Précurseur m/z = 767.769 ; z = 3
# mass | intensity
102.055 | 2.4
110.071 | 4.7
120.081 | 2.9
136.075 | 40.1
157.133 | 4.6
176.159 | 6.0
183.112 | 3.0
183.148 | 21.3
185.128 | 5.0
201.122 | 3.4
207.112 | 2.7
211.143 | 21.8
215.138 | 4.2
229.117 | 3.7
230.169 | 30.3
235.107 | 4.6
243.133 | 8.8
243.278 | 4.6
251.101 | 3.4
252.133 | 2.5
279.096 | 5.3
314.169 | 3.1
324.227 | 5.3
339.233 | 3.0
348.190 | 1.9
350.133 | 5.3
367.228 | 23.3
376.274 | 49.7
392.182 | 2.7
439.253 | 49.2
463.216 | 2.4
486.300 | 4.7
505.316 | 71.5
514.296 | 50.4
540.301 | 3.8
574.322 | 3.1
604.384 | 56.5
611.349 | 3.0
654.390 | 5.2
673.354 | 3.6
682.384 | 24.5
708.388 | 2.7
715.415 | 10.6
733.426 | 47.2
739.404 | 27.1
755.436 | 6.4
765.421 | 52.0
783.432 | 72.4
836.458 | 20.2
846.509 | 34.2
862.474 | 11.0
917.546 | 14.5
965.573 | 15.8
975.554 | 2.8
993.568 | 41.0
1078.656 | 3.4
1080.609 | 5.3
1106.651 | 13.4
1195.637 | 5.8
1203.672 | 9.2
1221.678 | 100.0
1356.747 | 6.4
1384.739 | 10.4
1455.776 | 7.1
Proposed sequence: [+229.1629]-HFPATPLLDYALEVEK[+229.1629]
Confidence: secure, 99%
Elemental formula: C103[13C]8H171N21[15N]2O29
Calculated monoisotopic mass: 2300.2822 Da
Cleavages seen: 14 of 15
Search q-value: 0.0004
Taxon: Nematostella vectensis
Precursor neutral mass: 2300.285 Da
Fragment assignments: b9 (1221.678) | b5 (783.432) | y2 (505.316) | y3 (604.384) | b5-H2O (765.421) | b2 (514.296) | y1 (376.274) | int. PLLD (439.253) | y4 (733.426) | b7 (993.568) | Y immonium (136.075) | y5 (846.509) | intact tag (230.169) | b4 (682.384) | b1 (367.228) | int. PL (211.143) | int. PL-CO (183.148) | a7 (965.573) | y6 (917.546) | b8 (1106.651) | b6-H2O (862.474) | y4-H2O (715.415) | b10 (1384.739) | b9-H2O (1203.672) | int. LE (243.133) | b11 (1455.776) | a5 (755.436) | a10 (1356.747) | y8 (1195.637) | y7 (1080.609) | int. DY (279.096) | int. DYA (350.133) | int. PLL (324.227) | a4 (654.390) | int. AL (185.128) | H immonium (110.071) | a2 (486.300) | int. AL-CO (157.133) | int. YA (235.107) | int. LE-CO (215.138) | int. LD (229.117) | int. PLLDYA (673.354) | int. DY-CO (251.101) | int. LD-CO (201.122) | a8 (1078.656) | int. ALE (314.169) | a1 (339.233) | b3 (611.349) | F immonium (120.081) | b7-H2O (975.554) | int. YA-CO (207.112) | int. LDY (392.182) | int. LDYA (463.216) | E immonium (102.055) | int. YAL (348.190)

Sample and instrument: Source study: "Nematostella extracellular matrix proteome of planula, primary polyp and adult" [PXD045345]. This one is from Nematostella vectensis. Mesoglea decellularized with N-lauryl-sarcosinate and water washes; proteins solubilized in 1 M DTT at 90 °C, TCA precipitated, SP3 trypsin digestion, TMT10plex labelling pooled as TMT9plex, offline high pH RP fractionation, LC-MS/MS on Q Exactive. The peptides come from proteins digested with trypsin. Data acquired on Q Exactive.